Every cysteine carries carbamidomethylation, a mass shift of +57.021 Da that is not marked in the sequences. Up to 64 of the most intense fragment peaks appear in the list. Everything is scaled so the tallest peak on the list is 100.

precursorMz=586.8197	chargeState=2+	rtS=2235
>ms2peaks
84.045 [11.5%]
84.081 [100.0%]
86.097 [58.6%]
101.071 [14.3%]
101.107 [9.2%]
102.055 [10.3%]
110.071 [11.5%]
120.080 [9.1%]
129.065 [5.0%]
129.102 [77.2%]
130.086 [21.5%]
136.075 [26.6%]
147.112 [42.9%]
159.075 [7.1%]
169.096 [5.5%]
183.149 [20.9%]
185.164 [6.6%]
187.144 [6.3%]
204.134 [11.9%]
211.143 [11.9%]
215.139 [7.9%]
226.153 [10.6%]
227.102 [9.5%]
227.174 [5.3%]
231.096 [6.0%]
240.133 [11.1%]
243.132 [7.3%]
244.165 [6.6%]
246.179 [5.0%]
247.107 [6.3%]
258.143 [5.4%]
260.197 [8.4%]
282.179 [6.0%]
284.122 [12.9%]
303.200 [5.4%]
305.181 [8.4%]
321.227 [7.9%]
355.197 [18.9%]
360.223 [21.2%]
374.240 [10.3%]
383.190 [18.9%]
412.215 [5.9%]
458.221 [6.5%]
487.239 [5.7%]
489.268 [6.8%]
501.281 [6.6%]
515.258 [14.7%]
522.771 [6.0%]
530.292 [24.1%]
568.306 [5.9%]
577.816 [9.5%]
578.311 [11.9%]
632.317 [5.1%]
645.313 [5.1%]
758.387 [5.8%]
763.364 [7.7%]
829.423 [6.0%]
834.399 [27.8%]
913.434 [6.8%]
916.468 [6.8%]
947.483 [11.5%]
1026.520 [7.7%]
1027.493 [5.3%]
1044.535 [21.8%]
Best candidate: KPIAMEENLK
Chance of being right: 99%
Backbone bonds with an ion: 8 of 9 | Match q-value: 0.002 | Order not shown by the fragments: none
Ions assigned: 84.045 immonium E-H2O, 84.081 immonium K-NH3, 86.097 immonium L/I, 101.107 a1, 102.055 immonium E, 129.102 y1-H2O, 130.086 y1-NH3, 147.112 y1, 226.153 b2, 260.197 y2, 282.179 int PIA, 321.227 b3-H2O, 374.240 y3, 522.771 y9^2, 577.816 parent-H2O^2, 578.311 parent-NH3^2, 632.317 y5, 763.364 y6, 834.399 y7, 913.434 b8, 947.483 y8, 1026.520 b9, 1027.493 y9-NH3, 1044.535 y9

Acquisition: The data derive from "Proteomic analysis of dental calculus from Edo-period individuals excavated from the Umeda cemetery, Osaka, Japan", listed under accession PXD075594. Proteolysis was carried out with trypsin. Measured on Q Exactive Plus (HCD).